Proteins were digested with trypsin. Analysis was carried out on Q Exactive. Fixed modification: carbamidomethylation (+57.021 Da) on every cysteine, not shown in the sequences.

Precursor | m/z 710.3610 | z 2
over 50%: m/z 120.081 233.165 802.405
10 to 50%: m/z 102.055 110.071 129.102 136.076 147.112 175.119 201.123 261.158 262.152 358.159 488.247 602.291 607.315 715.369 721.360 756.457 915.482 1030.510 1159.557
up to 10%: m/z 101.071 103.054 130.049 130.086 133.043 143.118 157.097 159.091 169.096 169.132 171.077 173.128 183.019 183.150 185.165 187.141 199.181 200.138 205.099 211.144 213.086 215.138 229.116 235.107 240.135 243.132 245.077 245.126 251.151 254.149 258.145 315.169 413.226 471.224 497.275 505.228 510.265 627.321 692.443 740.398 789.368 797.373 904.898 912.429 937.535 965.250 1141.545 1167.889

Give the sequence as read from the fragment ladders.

Taking the precursor at m/z 710.3610 with its charge of 2+, we get a neutral mass of 1418.707 Da.

y ions read from the C-terminal end; the starting point is water plus a proton (19.018):
y1 175.119: +156.101 = R
y2 262.152: +87.033 = S
y4 488.247: +226.095 = tentatively E + P, order unknown
y5 602.291: +114.044 = N
y6 715.369: +113.078 = L/I
y7 802.405: +87.036 = S
y8 915.482: +113.077 = L/I
y9 1030.510: +115.028 = D
y10 1159.557: +129.047 = E
From the final y ion to the whole peptide (MH+): 260.16 = tentatively F + L/I, order unknown

b ladder (N-terminus first), start = proton (1.007):
b2 261.158: +260.151 = tentatively F + L/I, order unknown
b4 505.228: +244.070 = tentatively D + E, or M(+15.99) + P, order unknown

Result: [gap 260.151]EDLSLN[gap 226.095]SR, incomplete where a mass is shown. Mass does not tell L from I, so L stands for either.

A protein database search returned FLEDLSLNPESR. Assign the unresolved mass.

260.151: FL, 260.152 by calculation
226.095: PE, 226.095 by calculation
Total: 1418.704 Da calculated, 1418.707 Da from the precursor.

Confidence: 99%
Annotation: 102.055 (immonium E), 120.081 (immonium F), 173.128 (internal LS-CO), 175.119 (y1), 201.123 (internal LS), 215.138 (internal LE-CO), 229.116 (internal DL), 233.165 (a2), 243.132 (internal LE), 245.077 (internal ED), 245.126 (y2-NH3), 261.158 (b2), 262.152 (y2), 358.159 (internal LED), 471.224 (y4-NH3), 488.247 (y4), 505.228 (b4), 602.291 (y5), 715.369 (y6), 802.405 (y7), 915.482 (y8), 1030.510 (y9), 1141.545 (b10-NH3), 1159.557 (y10)